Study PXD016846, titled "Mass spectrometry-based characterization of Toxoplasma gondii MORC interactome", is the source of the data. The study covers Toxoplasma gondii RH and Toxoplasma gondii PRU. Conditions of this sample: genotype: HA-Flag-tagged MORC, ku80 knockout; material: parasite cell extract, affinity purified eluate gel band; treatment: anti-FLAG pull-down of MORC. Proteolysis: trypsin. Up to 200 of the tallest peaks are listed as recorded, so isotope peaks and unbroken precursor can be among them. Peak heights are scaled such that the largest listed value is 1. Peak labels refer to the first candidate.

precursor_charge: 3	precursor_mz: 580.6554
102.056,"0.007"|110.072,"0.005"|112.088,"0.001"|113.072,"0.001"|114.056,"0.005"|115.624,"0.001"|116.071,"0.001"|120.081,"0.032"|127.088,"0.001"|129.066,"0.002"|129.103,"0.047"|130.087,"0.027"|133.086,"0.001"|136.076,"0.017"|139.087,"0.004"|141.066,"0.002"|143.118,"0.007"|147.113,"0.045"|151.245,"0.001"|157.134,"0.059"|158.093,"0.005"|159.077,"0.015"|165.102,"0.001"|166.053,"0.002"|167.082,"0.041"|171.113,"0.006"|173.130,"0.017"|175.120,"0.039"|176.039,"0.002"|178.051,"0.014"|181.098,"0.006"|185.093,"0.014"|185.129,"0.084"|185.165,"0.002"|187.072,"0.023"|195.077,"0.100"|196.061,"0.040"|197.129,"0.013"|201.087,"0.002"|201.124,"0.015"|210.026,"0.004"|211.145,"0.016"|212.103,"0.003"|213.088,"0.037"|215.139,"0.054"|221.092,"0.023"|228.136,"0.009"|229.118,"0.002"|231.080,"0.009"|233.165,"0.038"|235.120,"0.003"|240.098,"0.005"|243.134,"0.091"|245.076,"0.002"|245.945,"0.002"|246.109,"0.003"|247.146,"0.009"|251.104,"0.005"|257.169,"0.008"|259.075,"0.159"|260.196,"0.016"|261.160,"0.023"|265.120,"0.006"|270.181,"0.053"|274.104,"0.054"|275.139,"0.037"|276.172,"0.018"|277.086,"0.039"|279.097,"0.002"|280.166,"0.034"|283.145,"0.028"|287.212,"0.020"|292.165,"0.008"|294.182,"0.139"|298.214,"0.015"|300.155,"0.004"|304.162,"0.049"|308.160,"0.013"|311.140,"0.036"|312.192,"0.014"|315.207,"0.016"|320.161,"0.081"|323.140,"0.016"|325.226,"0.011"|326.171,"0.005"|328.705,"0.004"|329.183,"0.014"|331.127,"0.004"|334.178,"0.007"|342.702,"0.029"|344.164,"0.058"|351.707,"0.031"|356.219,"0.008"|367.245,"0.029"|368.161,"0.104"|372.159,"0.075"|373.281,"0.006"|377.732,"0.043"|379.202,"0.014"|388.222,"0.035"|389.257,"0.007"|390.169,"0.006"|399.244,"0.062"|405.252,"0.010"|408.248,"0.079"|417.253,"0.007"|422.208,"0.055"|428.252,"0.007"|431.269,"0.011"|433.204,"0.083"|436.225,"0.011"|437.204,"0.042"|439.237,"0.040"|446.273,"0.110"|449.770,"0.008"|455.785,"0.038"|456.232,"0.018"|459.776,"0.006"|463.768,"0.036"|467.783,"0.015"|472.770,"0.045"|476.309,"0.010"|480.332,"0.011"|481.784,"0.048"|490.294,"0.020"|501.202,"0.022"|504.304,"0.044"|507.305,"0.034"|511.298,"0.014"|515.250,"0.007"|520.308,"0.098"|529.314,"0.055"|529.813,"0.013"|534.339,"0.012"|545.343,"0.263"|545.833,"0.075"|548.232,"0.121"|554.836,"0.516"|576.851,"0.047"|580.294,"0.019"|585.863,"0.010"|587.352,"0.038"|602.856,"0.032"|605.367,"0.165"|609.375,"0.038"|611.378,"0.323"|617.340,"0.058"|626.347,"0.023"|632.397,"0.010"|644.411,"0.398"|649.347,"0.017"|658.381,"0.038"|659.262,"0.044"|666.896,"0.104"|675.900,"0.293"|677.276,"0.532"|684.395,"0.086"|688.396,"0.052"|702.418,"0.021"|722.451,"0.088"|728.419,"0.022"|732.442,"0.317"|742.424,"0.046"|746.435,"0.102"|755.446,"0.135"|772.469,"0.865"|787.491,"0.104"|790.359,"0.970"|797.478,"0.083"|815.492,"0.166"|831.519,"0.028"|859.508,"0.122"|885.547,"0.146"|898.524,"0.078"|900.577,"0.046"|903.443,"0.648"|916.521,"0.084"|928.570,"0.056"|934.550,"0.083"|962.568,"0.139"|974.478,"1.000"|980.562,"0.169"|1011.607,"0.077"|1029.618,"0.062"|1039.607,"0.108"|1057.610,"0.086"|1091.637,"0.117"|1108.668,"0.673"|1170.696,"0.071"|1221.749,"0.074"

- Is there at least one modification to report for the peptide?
  Yes; oxidation on M2.

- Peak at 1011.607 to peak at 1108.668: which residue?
  The interval measures 97.061 and matches proline (P), residue mass 97.053.

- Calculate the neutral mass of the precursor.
  It comes to 1738.944 Da, via (m/z − 1.00728) × 3.

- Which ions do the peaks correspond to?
  - 147.113: y1
- 294.182: y2
- 605.367: y5
- 742.424: y6
- 898.524: y7
- 449.770: y7++
- 1011.607: y8
- 1108.668: y9
- 554.836: y9++
- 1221.749: y10
- 611.378: y10++
- 675.900: y11++
- 732.442: y12++
- 277.086: b2
- 390.169: b3
- 129.103: y1-H2O
- 130.087: y1-NH3
- 276.172: y2-H2O
- 389.257: y3-H2O
- 587.352: y5-H2O
- 1091.637: y9-NH3
- 545.833: y9-H2O++
- 666.896: y11-H2O++
- 213.088: b2-CH4SO
- 259.075: b2-H2O
- 326.171: b3-CH4SO
- 372.159: b3-H2O
- 501.202: b4-H2O
- 102.056: a1
- 312.192: int(PTL)
- 356.219: int(IEL)
- 367.245: int(PLR)
- 480.332: int(LPLR)
- 504.304: int(PLRH)
- 110.072: immonium H
- 112.088: immonium R-NH3
- 120.081: immonium F

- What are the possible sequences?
  * EM(ox)IELPLRHPTLFK	confident

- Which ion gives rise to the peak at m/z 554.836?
  mz=554.836; ion=y9++; description=the last 9 residues (PLRHPTLFK), charge 2+